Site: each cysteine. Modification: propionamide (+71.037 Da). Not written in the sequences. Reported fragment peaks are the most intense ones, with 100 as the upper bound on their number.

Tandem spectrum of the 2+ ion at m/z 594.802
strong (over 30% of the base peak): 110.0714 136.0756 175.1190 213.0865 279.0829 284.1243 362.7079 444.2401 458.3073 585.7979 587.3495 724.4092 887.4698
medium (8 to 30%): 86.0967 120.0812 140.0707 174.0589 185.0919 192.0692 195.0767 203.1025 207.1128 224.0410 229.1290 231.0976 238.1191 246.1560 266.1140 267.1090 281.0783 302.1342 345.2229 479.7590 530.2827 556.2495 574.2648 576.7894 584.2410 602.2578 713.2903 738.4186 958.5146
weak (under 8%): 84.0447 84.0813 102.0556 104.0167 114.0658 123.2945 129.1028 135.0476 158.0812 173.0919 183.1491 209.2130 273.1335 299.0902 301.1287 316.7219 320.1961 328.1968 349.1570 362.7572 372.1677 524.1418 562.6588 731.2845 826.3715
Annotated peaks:
175.1190,y1
246.1560,y2
345.2229,y3
458.3073,y4
587.3495,y5
724.4092,y6
362.7079,y6++
887.4698,y7
444.2401,y7++
958.5146,y8
479.7590,y8++
530.2827,y9++
231.0976,b2
302.1342,b3
602.2578,b5
229.1290,y2-NH3
328.1968,y3-NH3
213.0865,b2-H2O
284.1243,b3-H2O
584.2410,b5-H2O
713.2903,b6-H2O
826.3715,b7-H2O
102.0556,a1
203.1025,a2
574.2648,a5
585.7979,precursor-H2O++
173.0919,internal TA
267.1090,internal HE
273.1335,internal YH-CO
301.1287,internal YH
372.1677,internal AYH
84.0447,E-H2O immonium
86.0967,L/I immonium
110.0714,H immonium
136.0756,Y immonium
Call: ETAYHELVAR
ID confidence: confident, 99%
Modifications: none
Formula: C52H81N15O17
Monoisotopic mass: 1187.5935 Da
Explained intensity: 75%
Cleavages seen: 9 of 9
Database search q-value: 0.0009
From protein: Rho GTPase-activating protein 36 (Arhgap36, B1AUC7)
Position in protein: 53-62
Termini: one end was not made by the enzyme
Residues the ladder does not order: none

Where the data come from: Organism(s): Mus musculus. Recorded for this sample: strain: NIH-3T3; material: fibroblast cells; treatment: retroviral transduction of ARHGAP36-LAP; time: 24 hours after transduction; medium: DMEM with 10% calf serum; extract: LAP tandem affinity purification (anti-GFP and S-protein beads), on-bead digest. Digested with trypsin.